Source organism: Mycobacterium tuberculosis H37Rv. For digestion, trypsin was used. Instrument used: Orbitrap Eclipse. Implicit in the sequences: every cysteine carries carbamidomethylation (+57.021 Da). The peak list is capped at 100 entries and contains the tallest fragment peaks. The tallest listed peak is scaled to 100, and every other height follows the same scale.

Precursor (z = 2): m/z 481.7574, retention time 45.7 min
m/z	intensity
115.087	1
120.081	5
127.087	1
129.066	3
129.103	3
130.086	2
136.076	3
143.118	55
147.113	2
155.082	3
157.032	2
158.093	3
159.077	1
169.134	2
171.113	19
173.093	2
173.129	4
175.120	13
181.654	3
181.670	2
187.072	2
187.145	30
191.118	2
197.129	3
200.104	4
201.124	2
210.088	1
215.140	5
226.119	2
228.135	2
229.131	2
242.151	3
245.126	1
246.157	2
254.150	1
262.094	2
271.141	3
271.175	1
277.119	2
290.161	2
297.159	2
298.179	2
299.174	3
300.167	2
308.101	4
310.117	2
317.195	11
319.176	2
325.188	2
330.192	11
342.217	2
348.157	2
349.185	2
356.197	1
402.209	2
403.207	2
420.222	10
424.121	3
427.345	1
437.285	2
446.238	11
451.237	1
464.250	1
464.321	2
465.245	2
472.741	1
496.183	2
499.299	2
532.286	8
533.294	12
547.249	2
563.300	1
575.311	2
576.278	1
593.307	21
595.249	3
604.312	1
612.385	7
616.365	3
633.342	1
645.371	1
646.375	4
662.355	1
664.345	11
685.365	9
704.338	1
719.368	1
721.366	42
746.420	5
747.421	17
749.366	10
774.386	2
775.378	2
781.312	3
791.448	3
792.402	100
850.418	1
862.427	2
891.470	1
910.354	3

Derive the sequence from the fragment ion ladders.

From precursor m/z 481.7574 and charge 2+, the neutral mass comes to 961.500 Da.

y ladder (C-terminus first), start = water + proton (19.018):
y1 175.120: +156.102 = R
y2 246.157: +71.037 = A
y3 317.195: +71.038 = A
y4 446.238: +129.043 = E
y5 593.307: +147.069 = F
y6 664.345: +71.038 = A
y7 721.366: +57.021 = G
y8 792.402: +71.036 = A
y9 891.470: +99.068 = V
Interval from the last y ion to the full peptide (MH+): 71.04 = A

b ions, from the N-terminus, starting at a proton (1.007):
b2 171.113: +170.106 = perhaps A + V, or G + L/I (order unknown)
b3 242.151: +71.038 = A
b4 299.174: +57.023 = G

Matched to AVAGAFEAAR, 961.498 Da calc.

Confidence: very strong, 99%
Peak labels:
120.081,immonium F
129.066,internal AG
143.118,a2
158.093,y1-NH3
171.113,b2
175.120,y1
200.104,internal AGA
228.135,internal VAG
229.131,y2-NH3
242.151,b3
246.157,y2
271.175,a4
277.119,internal FE
297.159,y5++
299.174,b4
300.167,y3-NH3
317.195,y3
348.157,internal AFE
446.238,y4
576.278,y5-NH3
593.307,y5
664.345,y6
704.338,y7-NH3
721.366,y7
774.386,y8-H2O
775.378,y8-NH3
792.402,y8
891.470,y9